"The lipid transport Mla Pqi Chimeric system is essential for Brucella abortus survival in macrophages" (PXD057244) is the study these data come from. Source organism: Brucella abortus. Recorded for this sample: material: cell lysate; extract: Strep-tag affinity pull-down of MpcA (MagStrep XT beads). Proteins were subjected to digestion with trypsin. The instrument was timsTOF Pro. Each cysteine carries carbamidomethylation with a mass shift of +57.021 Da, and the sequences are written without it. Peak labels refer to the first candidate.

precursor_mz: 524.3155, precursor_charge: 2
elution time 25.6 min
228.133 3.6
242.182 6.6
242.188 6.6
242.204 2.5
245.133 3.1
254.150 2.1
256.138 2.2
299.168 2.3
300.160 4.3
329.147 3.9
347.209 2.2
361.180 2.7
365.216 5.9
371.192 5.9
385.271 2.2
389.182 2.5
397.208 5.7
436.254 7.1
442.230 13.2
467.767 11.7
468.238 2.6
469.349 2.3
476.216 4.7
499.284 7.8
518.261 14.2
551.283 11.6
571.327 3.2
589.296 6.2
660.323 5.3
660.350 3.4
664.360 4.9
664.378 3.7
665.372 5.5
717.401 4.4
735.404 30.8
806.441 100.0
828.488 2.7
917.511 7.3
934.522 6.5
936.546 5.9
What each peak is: y3 +FAK 365.216; y4 +A 436.254; y5 +D 551.283; y6 +I 664.360; y7 +A 735.404; y8 +A 806.441; y9 +K 934.522; y9++ 467.767; b2 +LK 242.188; y3-H2O 347.209; y7-H2O 717.401; y9-NH3 917.511; AAID internal 371.192
Proposed peptides:
- LKAAIDAFAK: confident, 99%
Elemental formula: C49H82N12O13
Monoisotopic mass: 1046.6124 Da
Error: +3.8 ppm
Matched intensity: 62%
Protein match: ATP synthase subunit alpha (atpA, Q57B86)